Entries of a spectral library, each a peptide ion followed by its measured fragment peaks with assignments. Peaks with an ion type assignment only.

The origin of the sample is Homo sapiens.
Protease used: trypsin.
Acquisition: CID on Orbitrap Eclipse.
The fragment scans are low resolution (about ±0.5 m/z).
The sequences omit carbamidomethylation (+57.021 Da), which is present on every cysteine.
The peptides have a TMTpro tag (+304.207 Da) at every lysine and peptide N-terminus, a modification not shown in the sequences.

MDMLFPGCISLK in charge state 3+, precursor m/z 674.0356
-----
451.3 : 93.1 [y1+]
452.3 : 11.3 [y1+ M+1]
530.9 : 10.5 [y7-H2O++]
539.9 : 92.3 [y7++]
564.4 : 20.2 [y2+]
613.2 : 10.1 [y8++]
628.9 : 12.6 [b8++]
633.5 : 5.1 [y3-H2O+]
651.5 : 34.8 [y3+]
652.4 : 11.2 [y3+ M+1]
685.5 : 23.7 [b9++]
720.0 : 25.9 [b10-H2O++]
729.0 : 21.7 [b10++]
764.5 : 6.2 [y4+]
776.6 : 100.0 [b11-H2O++]
785.2 : 17.3 [b11++]
795.5 : 15.6 [b4+]
942.5 : 88.6 [b5+]
943.5 : 25.0 [b5+ M+1]
1078.7 : 6.5 [y7+]
-----
How sure: very strong, 99%